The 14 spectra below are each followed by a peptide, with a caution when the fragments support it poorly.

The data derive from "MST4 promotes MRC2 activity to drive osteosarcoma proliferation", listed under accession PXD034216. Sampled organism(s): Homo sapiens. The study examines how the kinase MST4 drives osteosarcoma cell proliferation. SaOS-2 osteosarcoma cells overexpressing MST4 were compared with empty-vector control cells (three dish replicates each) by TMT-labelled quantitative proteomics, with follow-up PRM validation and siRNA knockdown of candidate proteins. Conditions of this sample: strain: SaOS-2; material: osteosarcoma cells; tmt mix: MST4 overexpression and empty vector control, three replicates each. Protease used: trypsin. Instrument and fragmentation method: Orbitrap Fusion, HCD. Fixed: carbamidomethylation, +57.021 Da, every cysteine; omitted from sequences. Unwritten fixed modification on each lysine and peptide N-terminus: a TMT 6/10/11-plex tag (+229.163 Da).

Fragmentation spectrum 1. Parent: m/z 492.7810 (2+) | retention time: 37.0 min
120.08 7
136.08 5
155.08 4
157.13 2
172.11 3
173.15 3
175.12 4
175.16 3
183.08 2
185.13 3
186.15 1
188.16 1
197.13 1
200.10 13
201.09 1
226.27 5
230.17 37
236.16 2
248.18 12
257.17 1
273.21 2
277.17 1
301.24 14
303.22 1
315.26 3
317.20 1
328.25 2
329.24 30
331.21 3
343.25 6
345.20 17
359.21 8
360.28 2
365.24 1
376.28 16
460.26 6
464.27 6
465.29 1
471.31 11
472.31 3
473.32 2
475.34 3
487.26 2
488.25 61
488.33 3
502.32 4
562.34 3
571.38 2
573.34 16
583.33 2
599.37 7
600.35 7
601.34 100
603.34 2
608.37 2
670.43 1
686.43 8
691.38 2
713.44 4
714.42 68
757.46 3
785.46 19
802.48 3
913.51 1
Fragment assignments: -
Peptide candidates: not identified

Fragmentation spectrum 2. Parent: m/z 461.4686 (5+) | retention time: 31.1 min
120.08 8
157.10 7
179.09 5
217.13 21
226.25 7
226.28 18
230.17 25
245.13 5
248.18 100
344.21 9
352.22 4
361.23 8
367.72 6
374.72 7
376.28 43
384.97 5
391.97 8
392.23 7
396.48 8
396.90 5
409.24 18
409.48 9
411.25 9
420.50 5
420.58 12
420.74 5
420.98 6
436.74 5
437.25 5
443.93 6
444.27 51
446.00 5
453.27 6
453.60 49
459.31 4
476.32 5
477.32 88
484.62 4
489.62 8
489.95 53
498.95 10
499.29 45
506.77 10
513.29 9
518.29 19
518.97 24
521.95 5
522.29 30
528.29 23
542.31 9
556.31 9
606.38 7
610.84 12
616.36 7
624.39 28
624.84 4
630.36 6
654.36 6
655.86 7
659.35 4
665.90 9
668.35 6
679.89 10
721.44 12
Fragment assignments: -
Peptide candidates: unknown

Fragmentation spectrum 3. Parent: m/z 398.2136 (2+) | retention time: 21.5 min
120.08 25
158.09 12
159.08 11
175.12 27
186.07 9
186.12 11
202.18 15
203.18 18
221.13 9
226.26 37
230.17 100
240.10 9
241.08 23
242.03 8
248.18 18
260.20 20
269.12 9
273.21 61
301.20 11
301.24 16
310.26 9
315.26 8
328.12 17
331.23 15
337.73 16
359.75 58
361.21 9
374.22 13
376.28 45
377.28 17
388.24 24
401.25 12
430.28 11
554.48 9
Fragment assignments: -
Peptide candidates: no confident match

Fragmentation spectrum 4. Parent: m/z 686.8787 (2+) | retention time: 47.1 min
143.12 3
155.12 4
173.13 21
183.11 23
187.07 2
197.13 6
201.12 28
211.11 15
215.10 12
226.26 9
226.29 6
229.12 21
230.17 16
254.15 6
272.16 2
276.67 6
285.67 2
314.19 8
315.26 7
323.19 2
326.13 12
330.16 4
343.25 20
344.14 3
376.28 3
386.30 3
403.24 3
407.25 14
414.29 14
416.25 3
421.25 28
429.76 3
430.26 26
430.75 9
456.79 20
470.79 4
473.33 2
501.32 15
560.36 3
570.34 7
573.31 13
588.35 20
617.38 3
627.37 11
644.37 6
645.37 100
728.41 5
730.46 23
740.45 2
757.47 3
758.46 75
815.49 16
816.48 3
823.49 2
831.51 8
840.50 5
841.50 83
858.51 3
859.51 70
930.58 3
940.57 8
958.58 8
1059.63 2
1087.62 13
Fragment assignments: -
Peptide candidates: unknown

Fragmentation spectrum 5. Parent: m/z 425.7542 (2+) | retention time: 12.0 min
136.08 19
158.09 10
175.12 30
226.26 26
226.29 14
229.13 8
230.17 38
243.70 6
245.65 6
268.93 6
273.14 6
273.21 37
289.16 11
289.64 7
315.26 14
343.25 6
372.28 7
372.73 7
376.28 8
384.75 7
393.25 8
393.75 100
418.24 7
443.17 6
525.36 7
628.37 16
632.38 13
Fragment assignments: -
Peptide candidates: not identified

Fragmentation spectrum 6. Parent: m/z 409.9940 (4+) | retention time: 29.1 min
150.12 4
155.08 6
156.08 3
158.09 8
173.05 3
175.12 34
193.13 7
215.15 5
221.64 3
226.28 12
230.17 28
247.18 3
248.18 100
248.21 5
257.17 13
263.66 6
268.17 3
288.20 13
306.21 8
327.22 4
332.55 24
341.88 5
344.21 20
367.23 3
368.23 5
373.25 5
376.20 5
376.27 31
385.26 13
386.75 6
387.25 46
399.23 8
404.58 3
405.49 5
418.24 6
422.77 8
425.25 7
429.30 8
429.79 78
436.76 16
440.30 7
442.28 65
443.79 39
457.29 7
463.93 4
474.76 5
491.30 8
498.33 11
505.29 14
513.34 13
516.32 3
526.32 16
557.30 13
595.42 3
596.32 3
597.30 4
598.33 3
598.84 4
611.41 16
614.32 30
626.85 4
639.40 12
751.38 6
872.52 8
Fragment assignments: -
Peptide candidates: unknown

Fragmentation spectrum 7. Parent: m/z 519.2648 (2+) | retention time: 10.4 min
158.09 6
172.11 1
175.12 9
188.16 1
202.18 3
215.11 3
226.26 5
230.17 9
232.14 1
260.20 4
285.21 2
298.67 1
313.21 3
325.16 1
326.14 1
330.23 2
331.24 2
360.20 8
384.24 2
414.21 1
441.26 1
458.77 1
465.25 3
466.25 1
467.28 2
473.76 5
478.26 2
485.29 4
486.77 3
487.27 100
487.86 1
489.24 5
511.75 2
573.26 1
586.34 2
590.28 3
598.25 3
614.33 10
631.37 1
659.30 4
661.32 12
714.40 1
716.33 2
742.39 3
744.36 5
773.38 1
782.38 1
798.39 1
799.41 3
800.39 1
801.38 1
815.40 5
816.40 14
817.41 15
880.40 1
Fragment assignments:
y1 +R: 175.12
y2 +G: 232.14
y3 +Q: 360.20
y4 +E: 489.24
y5 +T: 590.28
y6 +A: 661.32
y1-NH3: 158.09
y2-NH3: 215.11
y5-NH3: 573.26
b2-CH4SO: 384.24
b3-CH4SO: 485.29
b4-CH4SO: 614.33
b5-CH4SO: 742.39
b6-CH4SO: 799.41
p-CH4SO^2: 487.27
cleaved tag: 230.17
Peptide candidates:
- M(ox)ATEQGR (confidence 95%)
Formula: C38[13C]4H73N12[15N]O15S
Theoretical neutral mass: 1036.5174 Da
Taxon: Homo sapiens

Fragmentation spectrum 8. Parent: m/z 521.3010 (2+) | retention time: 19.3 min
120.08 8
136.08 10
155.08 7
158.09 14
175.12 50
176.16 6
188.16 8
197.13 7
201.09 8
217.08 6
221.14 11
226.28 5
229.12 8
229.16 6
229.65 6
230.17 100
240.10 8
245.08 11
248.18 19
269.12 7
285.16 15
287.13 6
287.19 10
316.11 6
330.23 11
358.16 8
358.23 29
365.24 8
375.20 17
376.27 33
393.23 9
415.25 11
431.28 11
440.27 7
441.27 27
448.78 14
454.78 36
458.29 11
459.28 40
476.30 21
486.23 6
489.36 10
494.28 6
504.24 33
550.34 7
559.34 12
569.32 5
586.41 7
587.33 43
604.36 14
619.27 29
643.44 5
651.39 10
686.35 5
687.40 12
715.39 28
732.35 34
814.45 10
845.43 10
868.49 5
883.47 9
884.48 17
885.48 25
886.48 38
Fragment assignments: -
Peptide candidates: no confident match

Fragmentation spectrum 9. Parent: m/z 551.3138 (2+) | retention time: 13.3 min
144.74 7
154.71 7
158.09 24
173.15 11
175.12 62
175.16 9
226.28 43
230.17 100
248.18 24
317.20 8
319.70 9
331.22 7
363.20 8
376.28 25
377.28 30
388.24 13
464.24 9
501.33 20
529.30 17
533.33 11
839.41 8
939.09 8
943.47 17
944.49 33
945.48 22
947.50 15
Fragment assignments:
y1 +R: 175.12
y3 +ST: 363.20
y4 +T: 464.24
b1 +T: 331.22
b2 +G: 388.24
b3 +I: 501.33
b4^2 +H: 319.70
y1-NH3: 158.09
cleaved tag: 230.17
Peptide candidates:
- TGIHTSTR (confidence 85%)
Formula: C43[13C]4H81N14[15N]O15
Theoretical neutral mass: 1100.6141 Da
Taxon: Homo sapiens

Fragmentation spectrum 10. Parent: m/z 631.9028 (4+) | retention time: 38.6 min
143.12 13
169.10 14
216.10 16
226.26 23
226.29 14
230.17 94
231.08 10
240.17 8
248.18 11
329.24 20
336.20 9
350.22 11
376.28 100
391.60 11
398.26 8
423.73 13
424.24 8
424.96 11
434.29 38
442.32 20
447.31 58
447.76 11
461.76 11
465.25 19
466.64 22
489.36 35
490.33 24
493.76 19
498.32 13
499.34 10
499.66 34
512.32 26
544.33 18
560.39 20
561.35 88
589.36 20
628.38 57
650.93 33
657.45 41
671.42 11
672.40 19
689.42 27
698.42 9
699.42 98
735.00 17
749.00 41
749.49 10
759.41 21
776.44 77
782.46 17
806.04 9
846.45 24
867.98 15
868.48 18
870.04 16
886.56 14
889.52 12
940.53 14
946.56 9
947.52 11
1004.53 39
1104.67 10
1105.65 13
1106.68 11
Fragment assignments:
y1 +K: 376.28
y2 +L: 489.36
y3 +A: 560.39
y4 +P: 657.45
b4^3: 391.60
b5^2 +Q: 650.93
b5^3: 434.29
b6^3 +P: 466.64
b7^2 +V: 749.00
b7^3: 499.66
y12-NH3^2: 782.46
cleaved tag: 230.17
Peptide candidates:
- KKVEQPVIEEPALK (confidence 85%)
Formula: C105[13C]16H206N22[15N]4O30
Theoretical neutral mass: 2523.5811 Da
Taxon: Homo sapiens

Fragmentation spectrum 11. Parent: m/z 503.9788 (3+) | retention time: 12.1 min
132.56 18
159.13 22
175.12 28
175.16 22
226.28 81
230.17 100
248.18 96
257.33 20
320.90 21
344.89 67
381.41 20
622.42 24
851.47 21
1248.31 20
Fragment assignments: -
Peptide candidates: none found

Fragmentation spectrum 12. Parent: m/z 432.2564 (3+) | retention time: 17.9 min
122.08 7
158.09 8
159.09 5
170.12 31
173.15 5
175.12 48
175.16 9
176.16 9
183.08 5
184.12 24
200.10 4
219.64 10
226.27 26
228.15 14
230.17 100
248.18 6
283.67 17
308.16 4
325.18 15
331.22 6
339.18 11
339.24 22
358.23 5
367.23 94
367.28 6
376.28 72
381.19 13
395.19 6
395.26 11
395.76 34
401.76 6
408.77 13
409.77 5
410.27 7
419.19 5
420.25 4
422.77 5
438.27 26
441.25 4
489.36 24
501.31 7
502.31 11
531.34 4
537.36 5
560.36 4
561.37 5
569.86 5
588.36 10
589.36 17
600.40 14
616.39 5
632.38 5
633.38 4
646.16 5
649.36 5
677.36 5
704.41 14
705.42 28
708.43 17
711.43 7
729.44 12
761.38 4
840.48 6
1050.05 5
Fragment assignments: -
Peptide candidates: not identified

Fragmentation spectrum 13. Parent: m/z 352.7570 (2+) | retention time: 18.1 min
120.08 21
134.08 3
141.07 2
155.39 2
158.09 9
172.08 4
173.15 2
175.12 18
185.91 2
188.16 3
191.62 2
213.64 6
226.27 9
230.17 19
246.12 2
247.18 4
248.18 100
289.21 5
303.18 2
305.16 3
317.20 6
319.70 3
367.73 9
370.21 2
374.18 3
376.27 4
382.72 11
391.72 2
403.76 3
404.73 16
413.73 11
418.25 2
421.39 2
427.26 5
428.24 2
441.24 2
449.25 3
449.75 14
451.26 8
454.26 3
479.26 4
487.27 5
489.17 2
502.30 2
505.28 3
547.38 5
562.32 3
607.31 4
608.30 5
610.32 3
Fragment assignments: -
Peptide candidates: no reliable match

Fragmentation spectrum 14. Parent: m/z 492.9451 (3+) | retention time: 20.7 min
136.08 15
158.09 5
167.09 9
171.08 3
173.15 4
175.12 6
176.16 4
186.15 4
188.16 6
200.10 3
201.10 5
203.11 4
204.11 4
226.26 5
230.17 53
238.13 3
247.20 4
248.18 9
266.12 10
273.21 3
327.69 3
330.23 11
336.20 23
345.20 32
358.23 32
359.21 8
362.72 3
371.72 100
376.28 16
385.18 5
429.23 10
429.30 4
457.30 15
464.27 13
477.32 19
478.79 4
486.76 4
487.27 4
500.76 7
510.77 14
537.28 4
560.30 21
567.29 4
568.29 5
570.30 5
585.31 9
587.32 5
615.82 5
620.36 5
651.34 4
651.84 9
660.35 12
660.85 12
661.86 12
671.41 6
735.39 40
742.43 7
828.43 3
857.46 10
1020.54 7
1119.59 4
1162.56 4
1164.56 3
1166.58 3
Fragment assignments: -
Peptide candidates: unknown